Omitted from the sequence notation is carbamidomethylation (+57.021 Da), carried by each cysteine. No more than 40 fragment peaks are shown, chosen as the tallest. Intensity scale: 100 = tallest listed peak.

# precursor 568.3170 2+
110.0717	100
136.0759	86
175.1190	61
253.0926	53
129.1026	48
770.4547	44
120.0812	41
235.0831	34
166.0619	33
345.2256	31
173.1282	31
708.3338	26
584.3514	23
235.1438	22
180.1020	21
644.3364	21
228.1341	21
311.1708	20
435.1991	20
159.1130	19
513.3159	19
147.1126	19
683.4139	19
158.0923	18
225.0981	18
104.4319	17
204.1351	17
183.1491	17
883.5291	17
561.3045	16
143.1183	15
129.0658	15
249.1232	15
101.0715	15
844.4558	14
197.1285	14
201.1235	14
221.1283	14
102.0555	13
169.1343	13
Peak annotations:
- 101.0715: int. AG-CO
- 110.0717: Imm-H
- 129.0658: int. AG
- 158.0923: y1-NH3
- 166.0619: b1
- 173.1282: int. SL-CO
- 175.1190: y1
- 201.1235: int. SL
- 225.0981: a2
- 235.0831: b2-H2O
- 253.0926: b2
- 435.1991: b4-H2O
- 513.3159: y5
- 584.3514: y6
- 683.4139: y7
- 770.4547: y8
- 883.5291: y9
Sequence: [Formyl]-HSLSVAPIAGR (confidence 0.85)
Formula: C49H82N16O15 | Calculated mass: 1134.6146 Da | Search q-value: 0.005 | Protein match: TldD/PmbA family protein (L490_4180, A0ABR4RII5) | Residues: 187-197 | Observed mass: 1134.619 Da

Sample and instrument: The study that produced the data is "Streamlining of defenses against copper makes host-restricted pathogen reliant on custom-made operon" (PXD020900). This one is from Bordetella bronchiseptica. Experimental condition: material: cells; medium: Stainer-Scholte medium. Enzymatic digestion was performed using trypsin. Instrument used: Q Exactive.